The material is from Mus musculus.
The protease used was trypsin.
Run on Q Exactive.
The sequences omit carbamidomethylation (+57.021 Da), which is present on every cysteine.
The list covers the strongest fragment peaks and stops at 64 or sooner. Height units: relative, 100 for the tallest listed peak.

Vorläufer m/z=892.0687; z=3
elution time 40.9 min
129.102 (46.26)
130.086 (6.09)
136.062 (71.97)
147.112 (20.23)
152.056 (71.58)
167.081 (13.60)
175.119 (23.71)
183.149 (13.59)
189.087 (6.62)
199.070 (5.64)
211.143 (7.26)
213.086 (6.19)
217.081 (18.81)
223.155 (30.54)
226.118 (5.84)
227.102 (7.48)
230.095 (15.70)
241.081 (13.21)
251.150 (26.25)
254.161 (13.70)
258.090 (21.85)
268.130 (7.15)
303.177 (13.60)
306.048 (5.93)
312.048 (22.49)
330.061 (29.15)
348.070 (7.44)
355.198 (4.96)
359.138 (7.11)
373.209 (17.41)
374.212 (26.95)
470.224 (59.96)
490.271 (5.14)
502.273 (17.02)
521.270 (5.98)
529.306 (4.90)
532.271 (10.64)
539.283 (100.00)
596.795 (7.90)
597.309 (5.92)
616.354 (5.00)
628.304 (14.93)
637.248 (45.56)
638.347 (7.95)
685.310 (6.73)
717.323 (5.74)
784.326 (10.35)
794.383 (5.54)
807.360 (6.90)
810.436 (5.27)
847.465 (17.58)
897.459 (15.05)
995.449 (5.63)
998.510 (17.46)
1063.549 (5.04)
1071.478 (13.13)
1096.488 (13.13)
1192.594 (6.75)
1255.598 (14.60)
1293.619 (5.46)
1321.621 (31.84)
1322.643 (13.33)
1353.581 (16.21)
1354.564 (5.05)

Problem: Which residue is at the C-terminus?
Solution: Residue: lysine (K).

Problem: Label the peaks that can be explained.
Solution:
129.102: y1-H2O
130.086: y1-NH3
147.112: y1
183.149: PL-CO internal
189.087: TS internal
199.070: SE-H2O internal
211.143: PL internal
217.081: SE internal
223.155: a2
227.102: EP internal
230.095: PC-CO internal
251.150: b2
258.090: PC internal
355.198: y3-H2O
359.138: PCT internal
373.209: y3
490.271: b4-H2O
532.271: b9++
539.283: y5-H3PO4
596.795: b10++
628.304: y12-H3PO4++
637.248: y5
638.347: y6-H3PO4
807.360: y7
810.436: y8-H3PO4
847.465: b7
897.459: y9-H3PO4
995.449: y9
998.510: y10-H3PO4
1063.549: b9
1096.488: y10
1192.594: b10
1255.598: y12-H3PO4
1321.621: b11
1353.581: y12

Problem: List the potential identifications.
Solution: HIKEEPLSEEEPCTSTAVPS[+79.9663]PEK (secure)

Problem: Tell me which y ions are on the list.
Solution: y1, y3, y5, y7, y9, y10 and y12.